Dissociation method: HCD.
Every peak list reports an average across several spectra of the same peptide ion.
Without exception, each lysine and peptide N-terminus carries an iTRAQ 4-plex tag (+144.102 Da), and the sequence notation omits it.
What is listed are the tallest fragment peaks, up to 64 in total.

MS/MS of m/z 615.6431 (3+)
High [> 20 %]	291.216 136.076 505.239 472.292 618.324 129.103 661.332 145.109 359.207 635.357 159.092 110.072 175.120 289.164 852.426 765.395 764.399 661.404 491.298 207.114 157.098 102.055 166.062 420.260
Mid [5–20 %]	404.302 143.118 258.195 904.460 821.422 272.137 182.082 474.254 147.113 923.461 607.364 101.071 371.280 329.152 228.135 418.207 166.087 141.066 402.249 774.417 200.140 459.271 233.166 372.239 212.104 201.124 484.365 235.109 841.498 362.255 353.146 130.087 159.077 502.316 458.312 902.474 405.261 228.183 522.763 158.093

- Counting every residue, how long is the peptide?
  15 amino acid residues.

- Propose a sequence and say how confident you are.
  VDLYEGTASFLSENR (confidence 0.99)

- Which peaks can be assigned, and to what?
  102.06 → imm(E)
136.08 → imm(Y)
141.07 → int. GT-H2O
145.11 → cleaved tag
158.09 → y1-NH3+
159.08 → int. GT
175.12 → y1+
201.12 → int. LS
207.11 → int. SF-CO
235.11 → int. SF
272.14 → y2-NH3+
289.16 → y2+
359.21 → b2+
418.21 → y3+
472.29 → b3+
505.24 → y4+
607.36 → a4+
618.32 → y5+
635.36 → b4+
764.40 → b5+
765.40 → y6+
821.42 → b6+
852.43 → y7+
904.46 → b7-H2O+
923.46 → y8+